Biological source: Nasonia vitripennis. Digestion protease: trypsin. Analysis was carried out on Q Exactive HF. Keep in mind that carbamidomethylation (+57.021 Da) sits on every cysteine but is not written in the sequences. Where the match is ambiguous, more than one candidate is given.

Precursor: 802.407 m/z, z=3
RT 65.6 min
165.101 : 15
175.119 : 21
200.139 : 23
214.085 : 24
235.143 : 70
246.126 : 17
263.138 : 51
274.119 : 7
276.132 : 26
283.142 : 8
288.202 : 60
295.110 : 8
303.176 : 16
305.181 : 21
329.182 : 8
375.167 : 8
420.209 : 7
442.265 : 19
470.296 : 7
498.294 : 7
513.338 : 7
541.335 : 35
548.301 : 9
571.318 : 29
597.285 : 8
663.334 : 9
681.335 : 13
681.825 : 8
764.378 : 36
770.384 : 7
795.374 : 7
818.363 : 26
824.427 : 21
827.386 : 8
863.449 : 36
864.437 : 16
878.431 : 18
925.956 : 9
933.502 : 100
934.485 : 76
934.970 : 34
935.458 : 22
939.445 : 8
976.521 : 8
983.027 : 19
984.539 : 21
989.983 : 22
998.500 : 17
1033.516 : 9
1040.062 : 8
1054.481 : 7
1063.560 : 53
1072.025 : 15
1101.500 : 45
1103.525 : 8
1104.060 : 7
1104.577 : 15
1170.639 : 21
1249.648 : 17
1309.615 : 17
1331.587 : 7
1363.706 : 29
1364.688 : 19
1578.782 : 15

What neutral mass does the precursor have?
The value is 2404.199 Da, the product of (m/z − 1.00728) and 3.

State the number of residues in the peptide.
Residue count: 22.

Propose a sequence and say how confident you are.
VYFQGYGNINSVSIVTDKDTGK
ID confidence: 99%

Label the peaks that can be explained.
305.181 y3, 420.209 y4, 548.301 y5, 663.334 y6, 764.378 y7, 863.449 y8, 976.521 y9, 1063.560 y10, 1249.648 y12, 1363.706 y13, 824.427 y16^2, 934.485 y18^2, 998.500 y19^2, 1072.025 y20^2, 263.138 b2, 925.956 y18-NH3^2, 989.983 y19-NH3^2, 235.143 a2
Probable second peptide in the scan: AKEIVPGDVVEVSVGDKIPADIR (3+), giving 175.119 y1, 200.139 b2, 288.202 y2, 329.182 b3, 442.265 b4, 541.335 b5, 571.318 y5, 984.539 y9, 1170.639 y11